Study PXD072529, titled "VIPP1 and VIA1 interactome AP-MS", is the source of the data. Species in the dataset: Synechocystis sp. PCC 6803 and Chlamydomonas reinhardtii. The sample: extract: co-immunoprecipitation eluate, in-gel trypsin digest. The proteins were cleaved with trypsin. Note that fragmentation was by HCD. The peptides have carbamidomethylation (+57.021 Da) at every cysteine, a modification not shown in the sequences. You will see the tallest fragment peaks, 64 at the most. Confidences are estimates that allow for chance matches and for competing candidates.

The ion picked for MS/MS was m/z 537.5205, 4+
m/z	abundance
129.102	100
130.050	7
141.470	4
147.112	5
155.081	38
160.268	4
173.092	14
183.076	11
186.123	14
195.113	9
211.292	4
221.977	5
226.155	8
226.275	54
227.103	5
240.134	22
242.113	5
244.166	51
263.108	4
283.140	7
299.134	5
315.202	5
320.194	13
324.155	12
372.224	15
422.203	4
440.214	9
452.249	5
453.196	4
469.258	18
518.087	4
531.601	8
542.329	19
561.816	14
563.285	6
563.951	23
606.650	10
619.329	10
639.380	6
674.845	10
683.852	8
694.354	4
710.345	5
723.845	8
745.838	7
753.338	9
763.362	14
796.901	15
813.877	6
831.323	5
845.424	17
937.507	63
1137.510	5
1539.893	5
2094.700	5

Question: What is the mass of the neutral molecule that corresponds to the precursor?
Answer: First m/z − 1.00728, then × 4: 2146.053 Da.

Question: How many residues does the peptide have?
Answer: Its length is 22 residues.

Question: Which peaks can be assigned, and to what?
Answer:
* 129.10 = y1-18
* 937.51 = y11
* 244.17 = y2
* 155.08 = PG internal
* 563.95 = y18(3+)
* 542.33 = y6
* 469.26 = y11(2+)
* 845.42 = y18(2+)
* 796.90 = y17(2+)
* 372.22 = y4
* 173.09 = a2
* 186.12 = GK internal
* 763.36 = b7-18
* 561.82 = y13(2+)
* 320.19 = y7(2+)
* 324.16 = PPE internal
* 183.08 = b2-18
* 674.85 = y15-18(2+)
* 619.33 = y14(2+)
* 606.65 = y19(3+)
* 195.11 = PP internal
* 440.21 = b4-18
* 226.16 = y2-18
* 683.85 = y15(2+)
* 531.60 = y17(3+)
* 745.84 = b15-18(2+)
* 639.38 = y7
* 452.25 = EKPP internal
* 299.13 = PGSG internal
* 242.11 = PGS internal
* 227.10 = PE internal
* 147.11 = y1
* 315.20 = y3
* 453.20 = PPEE internal

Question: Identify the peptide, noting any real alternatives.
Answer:
1) EAEKPPEEDGKPGSGPGLGAPK | 99%